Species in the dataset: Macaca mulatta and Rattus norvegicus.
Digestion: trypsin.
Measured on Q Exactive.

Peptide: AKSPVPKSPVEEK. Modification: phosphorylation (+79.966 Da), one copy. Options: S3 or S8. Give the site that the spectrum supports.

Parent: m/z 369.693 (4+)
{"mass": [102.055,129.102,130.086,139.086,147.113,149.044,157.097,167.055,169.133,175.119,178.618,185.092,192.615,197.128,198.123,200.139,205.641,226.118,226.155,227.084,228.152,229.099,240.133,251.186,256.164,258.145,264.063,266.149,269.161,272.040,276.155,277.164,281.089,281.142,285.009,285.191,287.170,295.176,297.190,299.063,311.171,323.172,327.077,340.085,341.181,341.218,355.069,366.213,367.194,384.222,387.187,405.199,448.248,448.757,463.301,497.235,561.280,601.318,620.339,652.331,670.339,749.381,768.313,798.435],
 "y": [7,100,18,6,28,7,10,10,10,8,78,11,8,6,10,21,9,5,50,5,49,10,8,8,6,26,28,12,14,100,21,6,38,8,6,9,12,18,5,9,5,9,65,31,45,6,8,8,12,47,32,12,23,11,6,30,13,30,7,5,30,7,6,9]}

The modification is assigned to S8: AKSPVPKS(ph)PVEEK. Evidence: b3 at 287.170, b4 at 384.222 and y8(2+) at 497.235. Fits S8. Does not fit S3.

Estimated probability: 0.99
Peak identities:
ion	m/z
imm(E)	102.055
y1-H2O	129.102
y1-NH3	130.086
y1	147.113
b4(2+)	192.615
b2	200.139
y2-H2O	258.145
b3-H2O	269.161
y2	276.155
b3	287.170
b4-H2O	366.213
b4-NH3	367.194
b4	384.222
y3-H2O	387.187
y3	405.199
y8-H3PO4(2+)	448.248
y8(2+)	497.235
y5	601.318
y6-H3PO4	670.339
y6	768.313
y7-H3PO4	798.435